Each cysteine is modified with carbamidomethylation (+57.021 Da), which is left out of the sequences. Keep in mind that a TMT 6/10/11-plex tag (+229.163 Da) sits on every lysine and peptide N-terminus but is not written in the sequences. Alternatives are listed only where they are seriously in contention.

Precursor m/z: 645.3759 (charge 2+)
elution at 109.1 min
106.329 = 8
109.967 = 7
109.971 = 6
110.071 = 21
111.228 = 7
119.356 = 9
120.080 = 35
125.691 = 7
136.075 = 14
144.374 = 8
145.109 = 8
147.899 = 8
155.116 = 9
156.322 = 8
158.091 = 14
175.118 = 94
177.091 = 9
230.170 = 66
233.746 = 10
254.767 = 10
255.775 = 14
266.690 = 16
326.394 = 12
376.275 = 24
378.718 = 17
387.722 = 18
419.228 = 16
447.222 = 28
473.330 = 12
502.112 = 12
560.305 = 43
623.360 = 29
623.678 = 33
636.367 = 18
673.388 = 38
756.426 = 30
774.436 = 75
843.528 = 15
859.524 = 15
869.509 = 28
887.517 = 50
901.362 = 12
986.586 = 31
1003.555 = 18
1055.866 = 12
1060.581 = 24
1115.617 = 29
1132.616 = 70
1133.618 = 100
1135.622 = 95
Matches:
1. GCILTLVER (99%)
Modifications: only the fixed ones
Chemical formula: C53[13C]4H101N14[15N]O16S
Precursor mass error: -0.3 ppm
Intensity explained: 47%
Backbone bonds with an ion: 8 of 8
Organism: Felis catus
Residues the ladder does not order: none
Peaks accounted for:
| m/z | ion |
|---|---|
| 158.091 | y1-NH3 |
| 175.118 | y1 |
| 230.170 | tag ion |
| 419.228 | a2 |
| 447.222 | b2 |
| 560.305 | b3 |
| 636.367 | precursor-H2O++ |
| 673.388 | b4 |
| 756.426 | b5-H2O |
| 774.436 | b5 |
| 843.528 | y7 |
| 859.524 | a6 |
| 869.509 | b6-H2O |
| 887.517 | b6 |
| 986.586 | b7 |
| 1003.555 | y8 |
| 1115.617 | b8 |

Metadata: Material from Felis catus was analysed. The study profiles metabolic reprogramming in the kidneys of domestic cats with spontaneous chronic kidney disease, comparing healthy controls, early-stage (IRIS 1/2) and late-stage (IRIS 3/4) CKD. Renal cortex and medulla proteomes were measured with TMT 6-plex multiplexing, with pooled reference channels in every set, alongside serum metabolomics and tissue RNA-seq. Proteolytic enzyme: trypsin. The experiment used Orbitrap Fusion Lumos as its mass spectrometer.